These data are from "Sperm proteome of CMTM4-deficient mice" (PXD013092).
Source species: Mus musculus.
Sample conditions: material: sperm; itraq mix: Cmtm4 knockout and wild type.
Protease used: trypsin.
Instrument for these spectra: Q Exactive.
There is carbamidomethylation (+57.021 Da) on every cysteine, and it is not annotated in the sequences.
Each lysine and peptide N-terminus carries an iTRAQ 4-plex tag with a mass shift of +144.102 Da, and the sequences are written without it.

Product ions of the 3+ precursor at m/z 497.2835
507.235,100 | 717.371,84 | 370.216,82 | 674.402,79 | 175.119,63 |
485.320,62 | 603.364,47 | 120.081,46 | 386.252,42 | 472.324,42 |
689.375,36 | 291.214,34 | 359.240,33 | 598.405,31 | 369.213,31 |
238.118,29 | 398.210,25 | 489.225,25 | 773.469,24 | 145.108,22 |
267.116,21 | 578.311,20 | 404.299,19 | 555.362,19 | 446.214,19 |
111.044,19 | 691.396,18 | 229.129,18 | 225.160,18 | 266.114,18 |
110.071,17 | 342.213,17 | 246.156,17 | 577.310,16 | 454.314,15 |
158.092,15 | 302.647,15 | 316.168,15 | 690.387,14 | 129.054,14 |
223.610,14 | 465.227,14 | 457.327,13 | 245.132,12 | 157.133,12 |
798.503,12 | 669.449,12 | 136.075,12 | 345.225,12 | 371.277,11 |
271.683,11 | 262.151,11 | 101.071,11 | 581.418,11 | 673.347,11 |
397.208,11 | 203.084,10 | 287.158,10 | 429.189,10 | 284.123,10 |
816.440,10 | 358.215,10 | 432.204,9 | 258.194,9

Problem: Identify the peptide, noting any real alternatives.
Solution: MSSGPLVAMILAR
Probability correct: 0.99

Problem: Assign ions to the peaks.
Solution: 145.108 [tag ion], 158.092 [y1-NH3], 175.119 [y1], 229.129 [y2-NH3], 246.156 [y2], 316.168 [internal AMI], 342.213 [y3-NH3], 358.215 [internal MIL], 359.240 [y3], 432.204 [b3-H2O], 454.314 [y4-H2O], 472.324 [y4], 489.225 [b4-H2O], 507.235 [b4], 603.364 [y5], 674.402 [y6], 689.375 [a6], 717.371 [b6], 773.469 [y7], 816.440 [b7]

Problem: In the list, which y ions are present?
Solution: y1, y2, y3, y4, y5, y6 and y7.

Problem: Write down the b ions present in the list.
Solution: b4, b6 and b7.